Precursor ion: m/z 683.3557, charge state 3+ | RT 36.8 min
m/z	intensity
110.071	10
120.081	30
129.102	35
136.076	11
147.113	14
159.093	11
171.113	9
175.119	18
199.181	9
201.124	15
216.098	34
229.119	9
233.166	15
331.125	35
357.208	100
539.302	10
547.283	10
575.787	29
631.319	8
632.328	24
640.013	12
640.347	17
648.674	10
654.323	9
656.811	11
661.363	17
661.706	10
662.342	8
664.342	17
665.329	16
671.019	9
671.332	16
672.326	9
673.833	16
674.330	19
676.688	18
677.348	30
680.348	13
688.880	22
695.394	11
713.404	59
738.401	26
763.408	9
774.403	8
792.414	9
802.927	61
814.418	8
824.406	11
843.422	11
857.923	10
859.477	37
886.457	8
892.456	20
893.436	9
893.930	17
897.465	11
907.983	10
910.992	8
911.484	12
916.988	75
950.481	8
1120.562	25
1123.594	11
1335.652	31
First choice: SQDIEVLLGHGADPGIRDR
Posterior probability: 99%
Runners-up: none in contention
Mods: none
Formula: C86H142N28O30
Mass error: +0.3 ppm
Explained intensity: 56%
Bonds covered: 10 of 18
Precursor neutral mass: 2047.045 Da
Order not fixed by the main ion series: S1-Q2, H10-D13, P14-D18
Identified fragments: H immonium (110.071) | int LG (171.113) | y1 (175.119) | int DI-CO (201.124) | b2 (216.098) | int DI (229.119) | b3 (331.125) | y6 2+ (357.208) | y10 2+ (547.283) | y11 2+ (575.787) | y12 2+ (632.328) | b6 (672.326) | p-H2O 3+ (677.348) | y13-NH3 2+ (680.348) | y13 2+ (688.880) | y6-H2O (695.394) | y6 (713.404) | y14 2+ (738.401) | y15 2+ (802.927) | y16 2+ (859.477) | y17-H2O 2+ (907.983) | y17 2+ (916.988) | b13 (1335.652)

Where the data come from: Conditions of this sample: run type: standard. Peptide fragmentation: HCD. Origin: chemical peptide synthesis.